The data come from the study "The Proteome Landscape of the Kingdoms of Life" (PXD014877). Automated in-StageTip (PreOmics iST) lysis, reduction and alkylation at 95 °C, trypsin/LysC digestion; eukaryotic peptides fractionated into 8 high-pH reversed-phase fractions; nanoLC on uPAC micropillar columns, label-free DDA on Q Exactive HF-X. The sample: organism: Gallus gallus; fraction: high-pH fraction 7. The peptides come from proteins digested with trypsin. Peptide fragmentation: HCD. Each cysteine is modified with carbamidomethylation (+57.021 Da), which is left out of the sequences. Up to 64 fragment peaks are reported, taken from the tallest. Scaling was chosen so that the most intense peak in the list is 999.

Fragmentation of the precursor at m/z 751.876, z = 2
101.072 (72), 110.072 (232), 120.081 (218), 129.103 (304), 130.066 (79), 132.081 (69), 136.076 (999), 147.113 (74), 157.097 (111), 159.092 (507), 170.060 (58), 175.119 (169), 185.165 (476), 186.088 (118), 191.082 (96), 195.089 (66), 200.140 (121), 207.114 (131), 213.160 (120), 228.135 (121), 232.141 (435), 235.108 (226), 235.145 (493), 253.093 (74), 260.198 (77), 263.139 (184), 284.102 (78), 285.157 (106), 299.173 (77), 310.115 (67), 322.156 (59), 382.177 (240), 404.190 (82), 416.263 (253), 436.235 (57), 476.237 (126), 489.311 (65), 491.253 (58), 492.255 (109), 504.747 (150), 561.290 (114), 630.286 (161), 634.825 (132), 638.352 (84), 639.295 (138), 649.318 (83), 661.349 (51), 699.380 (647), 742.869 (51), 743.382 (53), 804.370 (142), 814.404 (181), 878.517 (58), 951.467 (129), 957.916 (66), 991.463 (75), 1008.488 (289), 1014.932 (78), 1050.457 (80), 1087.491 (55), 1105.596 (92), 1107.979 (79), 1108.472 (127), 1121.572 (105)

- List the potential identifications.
  SFFLGHDPADGIAR, probability 99%

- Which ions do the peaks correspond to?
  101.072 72 ?
110.072 232 imm(H)
120.081 218 imm(F)
129.103 304 ?
130.066 79 ?
132.081 69 ?
136.076 999 ?
147.113 74 ?
157.097 111 ?
159.092 507 ?
170.060 58 ?
175.119 169 y(1)
185.165 476 ?
186.088 118 ?
191.082 96 ?
195.089 66 ?
200.140 121 ?
207.114 131 a(2)
213.160 120 ?
228.135 121 ?
232.141 435 ?
235.108 226 b(2)
235.145 493 ?
253.093 74 ?
260.198 77 ?
263.139 184 ?
284.102 78 ?
285.157 106 ?
299.173 77 ?
310.115 67 internal-GHD
322.156 59 ?
382.177 240 b(3)
404.190 82 ?
416.263 253 y(4)
436.235 57 ?
476.237 126 y(9)++
489.311 65 ?
491.253 58 ?
492.255 109 ?
504.747 150 y(10)++
561.290 114 y(11)++
630.286 161 ?
634.825 132 y(12)++
638.352 84 ?
639.295 138 ?
649.318 83 ?
661.349 51 ?
699.380 647 y(7)
742.869 51 parent-H2O++
743.382 53 ?
804.370 142 b(7)
814.404 181 y(8)
878.517 58 ?
951.467 129 y(9)
957.916 66 ?
991.463 75 y(10)-NH3
1008.488 289 y(10)
1014.932 78 ?
1050.457 80 ?
1087.491 55 b(10)
1105.596 92 ?
1107.979 79 ?
1108.472 127 ?
1121.572 105 y(11)

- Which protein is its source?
  Adhesion G-protein coupled receptor G1 (ADGRG1, A0A8V0ZZX7, Gallus gallus), residues 103 to 116.

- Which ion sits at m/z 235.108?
  m/z 235.108 is identified as b(2), representing the first 2 residues (SF), charge 1+.

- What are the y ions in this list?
  y1, y4, y7, y8, y9, y10, y11 and y12.